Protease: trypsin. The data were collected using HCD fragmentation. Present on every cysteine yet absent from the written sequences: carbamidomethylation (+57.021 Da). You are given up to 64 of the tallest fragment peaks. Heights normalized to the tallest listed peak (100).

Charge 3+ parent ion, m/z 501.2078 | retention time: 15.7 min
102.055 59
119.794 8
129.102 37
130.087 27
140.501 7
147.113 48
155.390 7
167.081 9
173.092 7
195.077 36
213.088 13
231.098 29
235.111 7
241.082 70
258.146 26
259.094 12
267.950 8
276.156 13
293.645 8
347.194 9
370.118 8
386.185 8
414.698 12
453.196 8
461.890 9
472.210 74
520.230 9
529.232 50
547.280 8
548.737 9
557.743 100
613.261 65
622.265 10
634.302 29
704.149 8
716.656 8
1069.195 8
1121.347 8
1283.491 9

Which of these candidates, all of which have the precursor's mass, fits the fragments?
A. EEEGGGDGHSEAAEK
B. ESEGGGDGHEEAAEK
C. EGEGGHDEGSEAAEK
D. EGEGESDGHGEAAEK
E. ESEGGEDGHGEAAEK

Final answer: A, EEEGGGDGHSEAAEK. b and y ions that find a matching peak: 12 for A, 4 for B, 5 for C, 4 for D and 4 for E.

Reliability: high
Annotation:
102.055  a1
129.102  y1-18
130.087  y1-17
147.113  y1
231.098  a2
241.082  b2-18
258.146  y2-18
259.094  b2
276.156  y2
347.194  y3
386.185  y7(2+)
414.698  y8(2+)
472.210  y9(2+)
520.230  y11-18(2+)
529.232  y11(2+)
547.280  y5
548.737  y12-18(2+)
557.743  y12(2+)
613.261  y13-18(2+)
622.265  y13(2+)
634.302  y6